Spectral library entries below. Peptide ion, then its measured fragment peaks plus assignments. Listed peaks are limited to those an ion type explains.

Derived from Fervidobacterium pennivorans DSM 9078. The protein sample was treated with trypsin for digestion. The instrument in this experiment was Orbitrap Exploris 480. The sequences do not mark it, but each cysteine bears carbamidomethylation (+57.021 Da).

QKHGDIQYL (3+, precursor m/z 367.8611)
120.081 66 b2-H2O++
132.102 277 y1+
136.076 999 imm Y
195.088 32 HG internal
275.126 52 b5-NH3++
283.637 25 b5++
295.166 32 y2+
310.114 50 HGD internal
331.175 39 b6-H2O++
340.181 81 b6++
395.203 62 b7-H2O++
395.697 48 b7-NH3++
548.259 32 b5-H2O+
549.238 88 b5-NH3+
566.270 27 b5+
662.329 34 b6-NH3+
790.384 29 b7-NH3+
Probability correct: 98%

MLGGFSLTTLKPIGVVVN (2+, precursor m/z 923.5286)
120.081 461 imm F
133.061 787 y1+
143.118 166 LG-CO internal
171.112 177 LG internal
171.149 279 VV-CO internal
183.149 274 PI-CO internal
199.144 333 VV internal
211.144 235 PI internal
215.103 176 y2-NH3+
217.137 999 a2+
232.129 669 y2+
245.132 368 b2+
256.166 161 GVV internal
339.240 195 LKP internal
359.173 157 b4+
367.235 341 PIGV internal
466.302 322 PIGVV internal
565.369 185 PIGVVV internal
697.425 381 y7+
789.401 147 b8-H2O+
825.519 234 y8+
890.444 166 b9-H2O+
1003.527 184 b10-H2O+
1140.697 306 y11+
1340.820 173 y13+
Probability correct: 99%

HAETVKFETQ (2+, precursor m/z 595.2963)
120.081 290 imm F
130.050 199 y1-NH3+
147.076 543 y1+
181.108 546 a2+
209.103 999 b2+
228.171 74 VK internal
230.114 99 y2-H2O+
231.097 133 y2-NH3+
248.124 506 y2+
277.118 100 FE internal
302.134 110 AET internal
320.136 209 b3-H2O+
338.145 141 b3+
398.210 144 b7-H2O++
421.181 113 b4-H2O+
439.195 156 b4+
471.740 101 b8++
510.270 102 a5+
513.259 100 b9-H2O++
520.253 230 b5-H2O+
522.263 83 b9++
538.261 329 b5+
586.291 115 p-H2O++
652.331 194 y5+
666.357 104 b6+
734.372 76 y6-NH3+
795.415 128 b7-H2O+
942.470 129 b8+
963.480 112 y8-H2O+
981.486 148 y8+
1052.520 175 y9+
Probability correct: 99%